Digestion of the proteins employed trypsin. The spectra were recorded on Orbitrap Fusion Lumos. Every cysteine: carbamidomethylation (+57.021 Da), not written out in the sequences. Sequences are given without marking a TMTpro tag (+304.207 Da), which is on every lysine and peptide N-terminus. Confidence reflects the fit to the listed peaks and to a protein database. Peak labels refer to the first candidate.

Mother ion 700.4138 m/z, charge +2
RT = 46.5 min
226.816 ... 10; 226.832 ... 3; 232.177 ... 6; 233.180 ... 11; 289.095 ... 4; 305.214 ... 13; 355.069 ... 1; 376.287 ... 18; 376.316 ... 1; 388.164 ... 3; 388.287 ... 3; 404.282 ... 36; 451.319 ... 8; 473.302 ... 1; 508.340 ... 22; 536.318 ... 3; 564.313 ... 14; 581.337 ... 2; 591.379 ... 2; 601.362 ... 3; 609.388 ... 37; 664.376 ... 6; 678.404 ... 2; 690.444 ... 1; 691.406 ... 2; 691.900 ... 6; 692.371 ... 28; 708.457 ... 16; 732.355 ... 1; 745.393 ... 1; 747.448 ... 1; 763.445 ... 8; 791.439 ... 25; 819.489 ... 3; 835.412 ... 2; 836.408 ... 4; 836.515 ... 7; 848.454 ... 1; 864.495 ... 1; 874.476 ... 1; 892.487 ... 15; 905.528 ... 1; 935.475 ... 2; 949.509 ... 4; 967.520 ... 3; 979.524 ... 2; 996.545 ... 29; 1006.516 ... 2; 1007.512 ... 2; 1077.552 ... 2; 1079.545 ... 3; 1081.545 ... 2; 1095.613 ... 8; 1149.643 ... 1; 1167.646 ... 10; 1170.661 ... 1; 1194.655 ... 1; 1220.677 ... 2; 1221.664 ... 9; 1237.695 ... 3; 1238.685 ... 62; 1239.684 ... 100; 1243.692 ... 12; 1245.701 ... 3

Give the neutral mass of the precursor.
Using (m/z − 1.00728) × 2, the mass is 1398.813 Da.

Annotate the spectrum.
y1 (451.319) | y2 (508.340) | y3 (609.388) | y4 (708.457) | y5 (836.515) | y6 (996.545) | b1 (404.282) | b2 (564.313) | b3 (692.371) | b4 (791.439) | b5 (892.487) | b6 (949.509) | y3-H2O (591.379) | y4-H2O (690.444) | y5-NH3 (819.489) | y6-NH3 (979.524) | b5-H2O (874.476) | a1 (376.287) | a2 (536.318) | a3 (664.376) | a4 (763.445) | a5 (864.495) | parent-H2O++ (691.406) | parent-NH3++ (691.900) | CQ internal (289.095) | CQV internal (388.164) | cleaved tag (305.214)

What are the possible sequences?
* VCQVTGK (prob. 0.99)

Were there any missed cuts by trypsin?
Zero.

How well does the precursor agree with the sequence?
Since the calculated m/z is 700.4148, the error works out to -1.4 ppm.

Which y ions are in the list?
y1, y2, y3, y4, y5 and y6.

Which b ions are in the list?
b1, b2, b3, b4, b5 and b6.